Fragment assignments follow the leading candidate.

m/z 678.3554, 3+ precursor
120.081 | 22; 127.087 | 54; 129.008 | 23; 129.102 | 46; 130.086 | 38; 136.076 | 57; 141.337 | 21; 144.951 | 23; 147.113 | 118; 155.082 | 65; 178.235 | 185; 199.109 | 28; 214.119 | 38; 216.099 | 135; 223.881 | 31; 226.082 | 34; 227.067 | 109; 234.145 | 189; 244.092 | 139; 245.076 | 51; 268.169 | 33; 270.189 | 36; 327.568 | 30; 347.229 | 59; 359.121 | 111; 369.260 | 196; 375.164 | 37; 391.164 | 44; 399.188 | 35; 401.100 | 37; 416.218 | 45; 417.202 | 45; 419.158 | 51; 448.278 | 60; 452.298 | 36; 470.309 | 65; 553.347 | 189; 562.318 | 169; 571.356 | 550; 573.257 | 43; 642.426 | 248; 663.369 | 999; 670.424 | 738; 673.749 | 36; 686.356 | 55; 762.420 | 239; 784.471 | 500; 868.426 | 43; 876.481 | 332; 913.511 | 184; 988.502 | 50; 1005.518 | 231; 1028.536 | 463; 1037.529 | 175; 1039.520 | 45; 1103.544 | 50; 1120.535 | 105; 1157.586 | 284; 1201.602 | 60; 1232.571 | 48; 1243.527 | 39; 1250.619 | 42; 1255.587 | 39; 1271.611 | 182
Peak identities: y1 = 147.113, y2 = 234.145, y3 = 347.229, y4 = 448.278, y5 = 562.318, y6 = 663.369, y8 = 876.481, y9 = 1005.518, y10 = 1120.535, b2 = 270.189, b3 = 369.260, b4 = 470.309, b5 = 571.356, b6 = 670.424, b7 = 784.471, b8 = 913.511, b9 = 1028.536, b10 = 1157.586, b11 = 1271.611, y1-H2O = 129.102, y1-NH3 = 130.086, y9-NH3 = 988.502, y11-NH3 = 1232.571, b2-NH3++ = 127.087, b4-H2O = 452.298, b5-H2O = 553.347, a6 = 642.426, internal VN = 214.119, internal TN = 216.099, internal NE-H2O = 226.082, internal ED-H2O = 227.067, internal NE = 244.092, internal ED = 245.076, internal NED = 359.121
Possible peptides:
1. RLVTTVNEDENVTNTLSK, 99%
Modified residues: none; Formula: C84H145N25O33; Cleavages seen: 16 of 17; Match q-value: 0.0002; Residues the ladder does not order: R1-L2

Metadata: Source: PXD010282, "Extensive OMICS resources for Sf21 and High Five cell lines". The study covers Spodoptera frugiperda and Trichoplusia ni. Recorded for this sample: strain: High Five; material: cells; extract: tryptic peptides, high pH reversed-phase prefractionated; method: MaxQuant Andromeda peak list, HCD FTMS. The protease here was trypsin. Charge deconvolution was applied to those fragments whose charge was readable.